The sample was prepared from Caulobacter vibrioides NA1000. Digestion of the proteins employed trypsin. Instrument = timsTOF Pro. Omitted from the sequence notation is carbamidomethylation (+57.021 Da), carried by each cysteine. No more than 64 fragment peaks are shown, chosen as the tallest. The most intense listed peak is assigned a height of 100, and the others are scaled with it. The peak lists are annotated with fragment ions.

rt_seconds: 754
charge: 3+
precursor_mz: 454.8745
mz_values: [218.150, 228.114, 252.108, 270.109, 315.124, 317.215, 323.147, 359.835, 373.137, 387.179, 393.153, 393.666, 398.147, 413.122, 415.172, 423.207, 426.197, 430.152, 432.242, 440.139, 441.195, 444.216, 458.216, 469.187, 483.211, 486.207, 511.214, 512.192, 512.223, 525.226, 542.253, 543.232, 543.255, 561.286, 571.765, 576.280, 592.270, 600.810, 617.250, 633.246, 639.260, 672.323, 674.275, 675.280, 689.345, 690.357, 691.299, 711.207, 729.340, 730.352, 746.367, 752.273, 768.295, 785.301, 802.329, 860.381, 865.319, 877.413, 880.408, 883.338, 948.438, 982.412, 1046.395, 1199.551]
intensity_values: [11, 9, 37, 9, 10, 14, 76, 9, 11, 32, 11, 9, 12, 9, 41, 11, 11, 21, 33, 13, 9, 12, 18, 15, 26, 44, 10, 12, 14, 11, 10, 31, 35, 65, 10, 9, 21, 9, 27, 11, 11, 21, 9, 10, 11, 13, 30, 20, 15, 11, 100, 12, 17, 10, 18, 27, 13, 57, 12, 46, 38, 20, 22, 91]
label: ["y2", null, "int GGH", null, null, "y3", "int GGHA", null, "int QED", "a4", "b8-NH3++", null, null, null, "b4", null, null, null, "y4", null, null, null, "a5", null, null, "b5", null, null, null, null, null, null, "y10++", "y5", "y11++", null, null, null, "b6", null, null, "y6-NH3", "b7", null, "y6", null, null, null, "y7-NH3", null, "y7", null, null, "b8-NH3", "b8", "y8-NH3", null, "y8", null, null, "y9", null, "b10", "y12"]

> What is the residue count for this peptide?
13 residues in total.

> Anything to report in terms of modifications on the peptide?
The answer is no.

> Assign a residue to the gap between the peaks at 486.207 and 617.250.
The gap amounts to 131.043; the matching residue is methionine (M) at residue mass 131.040.

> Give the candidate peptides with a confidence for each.
YGGHAMGQEDVAK (confidence 99%)

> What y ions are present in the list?
y2, y3, y4, y5, y6, y7, y8, y9, y10, y11 and y12.